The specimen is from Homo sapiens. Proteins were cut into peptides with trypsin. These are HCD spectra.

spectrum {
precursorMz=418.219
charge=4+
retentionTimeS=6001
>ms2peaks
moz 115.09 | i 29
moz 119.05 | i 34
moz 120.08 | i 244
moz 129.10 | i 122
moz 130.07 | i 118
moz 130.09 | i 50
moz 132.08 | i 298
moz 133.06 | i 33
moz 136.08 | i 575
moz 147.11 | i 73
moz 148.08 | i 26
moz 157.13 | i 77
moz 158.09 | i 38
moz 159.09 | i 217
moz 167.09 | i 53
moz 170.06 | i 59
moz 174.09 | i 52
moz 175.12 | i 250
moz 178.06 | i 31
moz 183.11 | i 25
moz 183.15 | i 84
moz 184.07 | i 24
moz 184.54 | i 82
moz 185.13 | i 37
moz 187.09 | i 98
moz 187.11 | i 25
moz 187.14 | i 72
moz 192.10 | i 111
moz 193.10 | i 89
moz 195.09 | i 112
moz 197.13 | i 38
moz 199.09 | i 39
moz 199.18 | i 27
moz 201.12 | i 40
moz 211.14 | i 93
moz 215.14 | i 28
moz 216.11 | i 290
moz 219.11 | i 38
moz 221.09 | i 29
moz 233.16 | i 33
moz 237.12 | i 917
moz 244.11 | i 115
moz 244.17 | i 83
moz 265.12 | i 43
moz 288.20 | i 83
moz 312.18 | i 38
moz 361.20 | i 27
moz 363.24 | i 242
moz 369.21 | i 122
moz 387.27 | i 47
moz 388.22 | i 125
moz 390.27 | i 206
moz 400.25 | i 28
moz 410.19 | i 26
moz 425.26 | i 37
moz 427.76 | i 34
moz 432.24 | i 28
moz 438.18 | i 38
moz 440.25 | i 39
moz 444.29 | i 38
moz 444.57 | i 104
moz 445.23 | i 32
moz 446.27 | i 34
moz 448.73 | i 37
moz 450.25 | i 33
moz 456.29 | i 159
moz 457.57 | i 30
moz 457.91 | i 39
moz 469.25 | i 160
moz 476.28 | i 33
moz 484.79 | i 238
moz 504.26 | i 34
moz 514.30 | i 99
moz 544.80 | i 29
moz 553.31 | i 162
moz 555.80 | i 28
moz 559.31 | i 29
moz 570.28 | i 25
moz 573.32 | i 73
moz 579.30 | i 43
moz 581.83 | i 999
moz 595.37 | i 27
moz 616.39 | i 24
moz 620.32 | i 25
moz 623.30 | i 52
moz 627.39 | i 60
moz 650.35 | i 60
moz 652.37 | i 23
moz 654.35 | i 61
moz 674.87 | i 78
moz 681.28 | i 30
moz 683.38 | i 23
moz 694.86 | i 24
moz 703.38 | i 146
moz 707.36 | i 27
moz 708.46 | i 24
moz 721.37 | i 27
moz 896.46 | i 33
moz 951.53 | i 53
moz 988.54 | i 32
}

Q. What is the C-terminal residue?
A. R (arginine).

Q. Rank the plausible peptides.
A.
- TYGWGHNELRPIAR | 99%

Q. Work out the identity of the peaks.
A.
175.12: y1+
456.29: y4+
363.24: y6++
427.76: y7++
484.79: y8++
553.31: y9++
369.21: y9+++
581.83: y10++
388.22: y10+++
674.87: y11++
450.25: y11+++
703.38: y12++
469.25: y12+++
265.12: b2+
158.09: y1-NH3+
595.37: y5-NH3+
951.53: y8-NH3+
476.28: y8-NH3++
544.80: y9-NH3++
573.32: y10-NH3++
694.86: y12-NH3++
237.12: a2+
157.13: int IA-CO
167.09: int GH-CO
183.15: int PI-CO
185.13: int IA
193.10: int YG-CO
195.09: int GH
211.14: int PI
216.11: int GW-CO
221.09: int YG
244.11: int GW
136.08: Y immonium
159.09: W immonium

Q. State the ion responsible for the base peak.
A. For m/z 581.83, the assignment is y10++: the last 10 residues (GHNELRPIAR), charge 2+.

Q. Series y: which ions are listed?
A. y1, y4, y6, y7, y8, y9, y10, y11 and y12.

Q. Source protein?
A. Mannosyl-oligosaccharide 1,2-alpha-mannosidase IB (MAN1A2, O60476), residues 197 to 210.